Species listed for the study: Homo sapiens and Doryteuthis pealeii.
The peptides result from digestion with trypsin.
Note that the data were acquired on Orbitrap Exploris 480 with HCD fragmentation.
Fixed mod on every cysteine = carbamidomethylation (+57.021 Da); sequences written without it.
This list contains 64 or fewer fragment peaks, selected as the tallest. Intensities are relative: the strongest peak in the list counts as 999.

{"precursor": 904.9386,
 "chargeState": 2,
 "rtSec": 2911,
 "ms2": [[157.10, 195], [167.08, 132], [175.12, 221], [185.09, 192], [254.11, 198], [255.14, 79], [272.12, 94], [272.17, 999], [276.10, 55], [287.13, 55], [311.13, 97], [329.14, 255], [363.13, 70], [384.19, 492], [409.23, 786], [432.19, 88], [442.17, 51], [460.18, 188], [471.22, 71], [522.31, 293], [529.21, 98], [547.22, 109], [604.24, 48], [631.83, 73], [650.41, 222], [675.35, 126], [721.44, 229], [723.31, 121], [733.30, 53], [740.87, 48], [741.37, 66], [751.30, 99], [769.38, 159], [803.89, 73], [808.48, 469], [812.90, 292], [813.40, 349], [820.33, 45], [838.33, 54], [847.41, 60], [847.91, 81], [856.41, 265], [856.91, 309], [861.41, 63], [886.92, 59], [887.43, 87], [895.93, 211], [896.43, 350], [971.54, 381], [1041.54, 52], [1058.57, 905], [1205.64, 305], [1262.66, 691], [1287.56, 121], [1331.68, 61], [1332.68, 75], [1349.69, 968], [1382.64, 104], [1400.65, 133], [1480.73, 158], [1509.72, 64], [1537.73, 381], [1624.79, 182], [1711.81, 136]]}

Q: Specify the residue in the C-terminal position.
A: Arginine, R.

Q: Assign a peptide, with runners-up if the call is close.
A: PSSGMSGFSYSAKIHPR, probability 0.99

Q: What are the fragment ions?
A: {"y2": 272.17, "y12": 1349.69, "y9": 1058.57, "y3": 409.23, "y11": 1262.66, "y7": 808.48, "y8": 971.54, "parent-NH3 2+": 896.43, "y15 2+ isotope": 813.40, "y16 2+ isotope": 856.91, "y10": 1205.64, "y4": 522.31, "y15 2+": 812.90, "y16 2+": 856.41, "b4": 329.14, "y6": 721.44, "y5": 650.41, "y1": 175.12, "parent-H2O 2+": 895.93, "b3-H2O": 254.11, "a2": 157.10, "b2": 185.09, "b5": 460.18, "y15": 1624.79, "y14 2+": 769.38, "y13": 1480.73, "y16": 1711.81, "b14": 1400.65, "b2-H2O": 167.08, "y12 2+": 675.35, "b13": 1287.56, "a8": 723.31, "b6": 547.22, "b14-H2O": 1382.64, "b8": 751.30, "b6-H2O": 529.21, "b4-H2O": 311.13, "b3": 272.12, "a5": 432.19, "y16-NH3 2+": 847.91, "y2-NH3": 255.14, "y12-NH3": 1332.68, "y11 2+": 631.83, "y15-H2O 2+": 803.89, "int SSGM": 363.13, "y13 2+ isotope": 741.37, "y12-H2O": 1331.68, "y16-H2O 2+": 847.41, "int SGM": 276.10, "b8-H2O": 733.30, "y9-NH3": 1041.54, "b5-H2O": 442.17, "y13 2+": 740.87, "b7": 604.24, "b9-H2O": 820.33}

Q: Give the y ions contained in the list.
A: y1, y2, y3, y4, y5, y6, y7, y8, y9, y10, y11, y12, y13, y14, y15 and y16.

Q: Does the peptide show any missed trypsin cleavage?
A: 1 found, after K13.

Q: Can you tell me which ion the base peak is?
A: The ion y2 gives the peak at m/z 272.17; it corresponds to the last 2 residues (PR), charge 1+.

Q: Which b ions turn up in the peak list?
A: b2, b3, b4, b5, b6, b7, b8, b13 and b14.